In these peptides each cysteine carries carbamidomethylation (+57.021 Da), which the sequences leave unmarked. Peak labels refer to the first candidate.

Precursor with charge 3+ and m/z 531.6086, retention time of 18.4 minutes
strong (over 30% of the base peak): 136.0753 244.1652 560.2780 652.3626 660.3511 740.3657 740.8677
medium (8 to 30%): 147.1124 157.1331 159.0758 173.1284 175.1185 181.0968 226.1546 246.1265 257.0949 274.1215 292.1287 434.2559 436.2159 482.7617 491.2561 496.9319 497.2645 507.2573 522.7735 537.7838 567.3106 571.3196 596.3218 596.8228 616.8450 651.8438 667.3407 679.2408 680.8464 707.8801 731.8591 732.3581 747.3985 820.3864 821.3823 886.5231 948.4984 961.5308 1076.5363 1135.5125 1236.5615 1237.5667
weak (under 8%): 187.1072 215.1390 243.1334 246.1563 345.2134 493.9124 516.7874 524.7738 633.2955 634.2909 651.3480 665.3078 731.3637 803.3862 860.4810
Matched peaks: 136.0753 = imm. Y; 147.1124 = y1; 226.1546 = y2-H2O; 244.1652 = y2; 246.1265 = a2; 274.1215 = b2; 345.2134 = y3; 493.9124 = y12³⁺; 596.3218 = y10²⁺; 596.8228 = y10²⁺ iso1; 651.3480 = y11-H2O²⁺; 660.3511 = y11²⁺; 731.3637 = y12-H2O²⁺; 731.8591 = y12-NH3²⁺; 732.3581 = y12-NH3²⁺ iso1; 740.3657 = y12²⁺; 740.8677 = y12²⁺ iso1; 948.4984 = y8; 1135.5125 = b9
Putative peptide: LCQSRPYETITPK (confidence 99%)
Monoisotopic mass: 1591.8028 Da
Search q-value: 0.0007
Protein: Zinc finger protein 318 (ZNF318, Q5VUA4)
Species: Homo sapiens

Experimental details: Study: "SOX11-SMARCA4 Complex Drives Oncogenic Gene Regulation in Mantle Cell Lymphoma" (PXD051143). Origin (species): Homo sapiens. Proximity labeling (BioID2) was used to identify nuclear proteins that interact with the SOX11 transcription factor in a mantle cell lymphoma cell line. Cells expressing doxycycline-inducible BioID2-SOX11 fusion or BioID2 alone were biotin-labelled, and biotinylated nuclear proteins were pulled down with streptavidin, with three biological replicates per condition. Protein digestion was performed with trypsin. Spectra from Orbitrap Fusion Lumos, fragmentation method HCD.